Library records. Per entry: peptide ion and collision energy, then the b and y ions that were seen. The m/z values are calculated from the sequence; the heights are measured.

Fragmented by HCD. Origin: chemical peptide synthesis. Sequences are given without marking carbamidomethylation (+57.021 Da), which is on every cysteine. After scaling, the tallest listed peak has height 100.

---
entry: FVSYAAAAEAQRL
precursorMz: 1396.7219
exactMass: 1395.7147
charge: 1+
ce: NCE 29
mz: [288.203, 416.262, 487.299, 568.277, 616.341, 639.314, 687.378, 710.351, 758.416, 781.388, 829.453, 900.490, 910.430, 981.468, 1063.553, 1109.526, 1265.627]
intensity: [5, 11, 100, 11, 7, 11, 9, 20, 8, 15, 7, 11, 17, 11, 8, 9, 61]
annotation: ["y2+", "y3+", "y4+", "b5+", "y5+", "b6+", "y6+", "b7+", "y7+", "b8+", "y8+", "y9+", "b9+", "b10+", "y10+", "b11+", "b12+"]

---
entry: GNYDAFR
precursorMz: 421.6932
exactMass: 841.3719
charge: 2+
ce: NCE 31
mz: [172.072, 175.119, 322.187, 335.135, 393.224, 508.251, 671.315]
intensity: [27, 37, 20, 1, 100, 66, 47]
annotation: ["b2+", "y1+", "y2+", "b3+", "y3+", "y4+", "y5+"]

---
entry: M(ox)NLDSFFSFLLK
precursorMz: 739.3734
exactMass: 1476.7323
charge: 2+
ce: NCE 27
mz: [147.113, 260.197, 262.086, 373.281, 375.170, 490.197, 520.349, 607.381, 754.450, 901.518, 988.550, 1103.577, 1216.661, 1330.704]
intensity: [14, 22, 72, 14, 43, 10, 12, 21, 32, 25, 49, 100, 41, 13]
annotation: ["y1+", "y2+", "b2+", "y3+", "b3+", "b4+", "y4+", "y5+", "y6+", "y7+", "y8+", "y9+", "y10+", "y11+"]

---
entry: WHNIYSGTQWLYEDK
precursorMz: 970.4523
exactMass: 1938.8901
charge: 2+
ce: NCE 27
mz: [147.113, 262.140, 324.146, 391.182, 438.188, 551.273, 554.246, 667.330, 714.336, 801.368, 853.409, 877.413, 1082.515, 1087.496, 1139.537, 1226.569, 1273.575, 1386.659, 1389.632, 1502.716, 1549.722, 1616.759, 1793.792]
intensity: [5, 16, 100, 11, 39, 29, 26, 18, 16, 3, 13, 45, 3, 11, 13, 34, 8, 11, 61, 24, 3, 71, 3]
annotation: ["y1+", "y2+", "b2+", "y3+", "b3+", "b4+", "y4+", "y5+", "b5+", "b6+", "y6+", "y14++", "y8+", "b9+", "y9+", "y10+", "b10+", "b11+", "y11+", "y12+", "b12+", "y13+", "b14+"]

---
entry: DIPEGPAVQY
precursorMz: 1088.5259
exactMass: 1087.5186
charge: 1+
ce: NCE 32
mz: [310.140, 409.208, 512.235, 577.298, 609.288, 634.320, 680.325, 779.393, 860.415, 907.452]
intensity: [48, 26, 22, 59, 15, 38, 75, 90, 100, 20]
annotation: ["y2+", "y3+", "b5+", "y5+", "b6+", "y6+", "b7+", "b8+", "y8+", "b9+"]